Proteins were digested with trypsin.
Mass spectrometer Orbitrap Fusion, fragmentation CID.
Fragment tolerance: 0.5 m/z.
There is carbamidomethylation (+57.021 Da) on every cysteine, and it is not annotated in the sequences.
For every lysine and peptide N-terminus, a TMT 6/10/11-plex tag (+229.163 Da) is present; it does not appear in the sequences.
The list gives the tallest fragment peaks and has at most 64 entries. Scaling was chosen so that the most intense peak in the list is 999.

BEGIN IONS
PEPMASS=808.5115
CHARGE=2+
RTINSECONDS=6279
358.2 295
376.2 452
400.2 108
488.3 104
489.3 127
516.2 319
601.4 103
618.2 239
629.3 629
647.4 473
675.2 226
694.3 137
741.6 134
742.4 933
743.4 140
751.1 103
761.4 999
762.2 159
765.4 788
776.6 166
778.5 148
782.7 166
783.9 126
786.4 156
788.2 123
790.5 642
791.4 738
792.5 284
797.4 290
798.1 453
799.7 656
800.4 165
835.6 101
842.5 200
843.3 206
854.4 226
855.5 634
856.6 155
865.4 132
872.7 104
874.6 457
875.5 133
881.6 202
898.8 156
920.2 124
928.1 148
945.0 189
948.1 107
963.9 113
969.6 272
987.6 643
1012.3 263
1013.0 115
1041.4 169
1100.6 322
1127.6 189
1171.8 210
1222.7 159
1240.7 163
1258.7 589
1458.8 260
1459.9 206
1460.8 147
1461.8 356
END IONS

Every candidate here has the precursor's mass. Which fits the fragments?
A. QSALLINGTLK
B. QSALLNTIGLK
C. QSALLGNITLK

The answer is A. In terms of matched b and y ions, the counts are 17 for A, 14 for B and 14 for C.

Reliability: 0.99
Peak assignments:
  761.4 y5
  742.4 b5
  799.7 parent-H2O++
  987.6 y7
  855.5 b6
  629.3 b4
  1258.7 y10
  647.4 y4
  874.6 y6
  376.2 y1
  1100.6 y8
  516.2 b3
  358.2 b1
  969.6 b7 or y7-H2O
  1171.8 y9
  1127.6 b9
  1240.7 b10
  1222.7 b10-H2O
  743.4 b5 13C
  875.5 y6 13C
  489.3 y2
  488.3 a3
  601.4 a4